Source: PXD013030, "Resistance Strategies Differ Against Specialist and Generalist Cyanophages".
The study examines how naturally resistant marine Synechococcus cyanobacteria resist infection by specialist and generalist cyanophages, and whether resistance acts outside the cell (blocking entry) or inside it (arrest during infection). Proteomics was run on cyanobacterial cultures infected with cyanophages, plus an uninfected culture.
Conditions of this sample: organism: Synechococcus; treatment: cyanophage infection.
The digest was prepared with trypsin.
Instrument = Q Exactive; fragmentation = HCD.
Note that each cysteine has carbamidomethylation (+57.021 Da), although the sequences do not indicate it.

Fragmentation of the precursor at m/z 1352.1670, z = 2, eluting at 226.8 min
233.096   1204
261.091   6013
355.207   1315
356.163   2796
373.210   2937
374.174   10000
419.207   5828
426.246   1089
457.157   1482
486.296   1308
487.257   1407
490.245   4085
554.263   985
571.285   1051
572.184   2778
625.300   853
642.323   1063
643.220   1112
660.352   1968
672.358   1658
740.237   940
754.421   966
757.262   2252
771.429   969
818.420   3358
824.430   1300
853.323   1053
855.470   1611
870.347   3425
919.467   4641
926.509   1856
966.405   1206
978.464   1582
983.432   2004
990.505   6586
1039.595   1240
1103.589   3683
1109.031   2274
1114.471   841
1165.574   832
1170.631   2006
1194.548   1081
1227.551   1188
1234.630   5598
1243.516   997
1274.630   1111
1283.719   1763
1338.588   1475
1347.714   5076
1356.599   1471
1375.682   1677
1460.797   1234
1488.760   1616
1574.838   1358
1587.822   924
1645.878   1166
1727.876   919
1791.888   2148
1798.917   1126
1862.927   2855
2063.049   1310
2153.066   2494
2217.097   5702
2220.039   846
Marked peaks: 419.207 is y3 +PM[Oxidation]R, 490.245 is y4 +A, 660.352 is y6 +GI, 818.420 is y8 +GT, 919.467 is y9 +T, 990.505 is y10 +A, 1103.589 is y11 +L, 1234.630 is y12 +M, 1347.714 is y13 +I, 1460.797 is y14 +I, 1574.838 is y15 +N, 1645.878 is y16 +A, 1109.031 is y21^2, 1165.574 is y22^2 +L, 261.091 is b2 +EM, 374.174 is b3 +L, 487.257 is b4 +L, 1243.516 is b11, 1356.599 is b12 +I, 355.207 is y3-64, 426.246 is y4-64, 754.421 is y8-64, 855.470 is y9-64, 926.509 is y10-64, 1039.595 is y11-64, 1170.631 is y12-64, 1283.719 is y13-64, 2153.066 is y21-64, 356.163 is b3-18, 1338.588 is b12-18, 233.096 is a2, 457.157 is int(PDDE), 572.184 is int(PDDED), 643.220 is int(PDDEDA)
What it could be:
* EMLLPDDEDANIIMLATGTGIAPM[Oxidation]R: very likely, 90%
PTMs: oxidation on M24
Calculated monoisotopic mass: 2702.2965 Da
Bonds covered: 15 of 24
Residues whose order the peaks leave open: E1-M2, P5-D9, G18-T19, G20-I21, P23-R25